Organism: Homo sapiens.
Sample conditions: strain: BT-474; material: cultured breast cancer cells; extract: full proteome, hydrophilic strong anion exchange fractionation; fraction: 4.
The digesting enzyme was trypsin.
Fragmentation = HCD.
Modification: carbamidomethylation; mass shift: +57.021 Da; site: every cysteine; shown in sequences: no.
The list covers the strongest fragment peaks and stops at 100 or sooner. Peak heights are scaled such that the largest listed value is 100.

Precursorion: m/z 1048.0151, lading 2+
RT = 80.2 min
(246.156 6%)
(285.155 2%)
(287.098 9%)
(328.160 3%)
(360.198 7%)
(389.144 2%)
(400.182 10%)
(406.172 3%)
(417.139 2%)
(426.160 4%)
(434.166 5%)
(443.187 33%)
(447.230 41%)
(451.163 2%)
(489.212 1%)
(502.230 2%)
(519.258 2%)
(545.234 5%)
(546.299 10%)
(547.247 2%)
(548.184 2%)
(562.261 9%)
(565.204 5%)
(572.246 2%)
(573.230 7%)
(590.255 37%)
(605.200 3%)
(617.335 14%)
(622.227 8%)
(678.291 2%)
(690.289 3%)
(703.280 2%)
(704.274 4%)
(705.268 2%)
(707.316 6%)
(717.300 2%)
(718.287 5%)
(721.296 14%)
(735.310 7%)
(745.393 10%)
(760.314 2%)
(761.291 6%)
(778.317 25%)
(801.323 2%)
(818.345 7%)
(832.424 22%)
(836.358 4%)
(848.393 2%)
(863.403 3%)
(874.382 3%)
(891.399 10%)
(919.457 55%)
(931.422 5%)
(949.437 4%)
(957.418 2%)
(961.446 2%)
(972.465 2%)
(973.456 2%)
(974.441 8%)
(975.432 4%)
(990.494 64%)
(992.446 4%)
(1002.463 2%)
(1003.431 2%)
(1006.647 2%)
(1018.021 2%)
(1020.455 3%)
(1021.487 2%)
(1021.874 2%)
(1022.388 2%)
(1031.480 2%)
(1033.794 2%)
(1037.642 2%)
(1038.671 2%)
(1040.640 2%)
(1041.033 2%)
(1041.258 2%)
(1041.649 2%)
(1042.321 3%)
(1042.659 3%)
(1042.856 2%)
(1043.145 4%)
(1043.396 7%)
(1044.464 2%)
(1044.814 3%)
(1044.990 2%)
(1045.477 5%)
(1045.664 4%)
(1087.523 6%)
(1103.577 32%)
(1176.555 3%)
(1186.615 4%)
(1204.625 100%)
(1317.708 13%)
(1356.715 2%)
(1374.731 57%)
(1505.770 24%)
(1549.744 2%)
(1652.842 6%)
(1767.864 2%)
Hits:
1. (+43.01)-LGNDFMGITLASSQAVSNAR - 0.99
PTMs: carbamylation on the N-terminus | Chemical formula: C87H143N27O31S | Calculated mass: 2094.0164 Da | Mass error: -0.4 ppm | Intensity explained: 78% | Neutral mass: 2094.016 Da | Residues the ladder does not order: L1-N3, A19-R20
Explained peaks: y2 = 246.156; y3 = 360.198; y4 = 447.230; y5 = 546.299; y6 = 617.335; y7 = 745.393; y8 = 832.424; y9 = 919.457; y10 = 990.494; y11 = 1103.577; y12 = 1204.625; y13 = 1317.708; y14 = 1374.731; y15 = 1505.770; y16 = 1652.842; y17 = 1767.864; b3 = 328.160; b4 = 443.187; b5 = 590.255; b6 = 721.296; b7 = 778.317; b8 = 891.399; b9 = 992.446; y12-H2O = 1186.615; y14-H2O = 1356.715; y19-NH3++ = 961.446; b4-NH3 = 426.160; b5-H2O = 572.246; b5-NH3 = 573.230; b6-H2O = 703.280; b6-NH3 = 704.274; b7-H2O = 760.314; b7-NH3 = 761.291; b8-NH3 = 874.382; b9-H2O = 974.441; b10-H2O = 1087.523; a5 = 562.261; a8 = 863.403; internal-GND = 287.098; internal-GNDF = 434.166; internal-DFMG = 451.163